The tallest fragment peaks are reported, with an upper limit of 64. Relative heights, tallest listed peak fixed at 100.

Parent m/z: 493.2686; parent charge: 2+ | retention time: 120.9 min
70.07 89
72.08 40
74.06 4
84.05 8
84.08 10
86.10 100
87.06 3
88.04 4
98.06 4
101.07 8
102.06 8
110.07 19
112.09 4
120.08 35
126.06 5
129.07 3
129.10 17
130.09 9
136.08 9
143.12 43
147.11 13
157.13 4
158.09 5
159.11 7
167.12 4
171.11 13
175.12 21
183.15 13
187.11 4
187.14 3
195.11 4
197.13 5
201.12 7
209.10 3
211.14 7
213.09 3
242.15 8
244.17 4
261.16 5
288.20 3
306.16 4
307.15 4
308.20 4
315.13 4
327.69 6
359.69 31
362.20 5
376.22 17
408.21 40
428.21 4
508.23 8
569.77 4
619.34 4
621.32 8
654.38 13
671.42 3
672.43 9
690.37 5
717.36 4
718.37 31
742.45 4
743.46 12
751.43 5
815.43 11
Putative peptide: GLPPLW(ox)MR - likely, 75%; or GLPPLWM(ox)R - long shot, 15%
The doubt is over which residue is modified.
Measured neutral mass: 984.523 Da
Matched peaks (first sequence): 86.10 -> imm L/I, 70.07 -> imm P, 143.12 -> a2, 408.21 -> y6++, 718.37 -> y5, 359.69 -> y5++, 175.12 -> y1, 171.11 -> b2, 183.15 -> int(LP-CO), 815.43 -> y6, 621.32 -> y4, 508.23 -> y3, 211.14 -> int(LP), 158.09 -> y1-NH3, 167.12 -> int(PP-CO), 306.16 -> y2, 308.20 -> int(LPP), 195.11 -> int(PP), 112.09 -> imm R-NH3

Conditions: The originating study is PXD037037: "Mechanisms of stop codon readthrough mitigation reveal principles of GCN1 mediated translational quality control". Species in the dataset: Caenorhabditis elegans and Homo sapiens. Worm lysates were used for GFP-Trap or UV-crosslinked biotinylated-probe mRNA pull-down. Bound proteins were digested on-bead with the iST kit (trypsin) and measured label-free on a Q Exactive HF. Proteolytic enzyme: trypsin. Mass spectrometer Q Exactive HF, fragmentation HCD.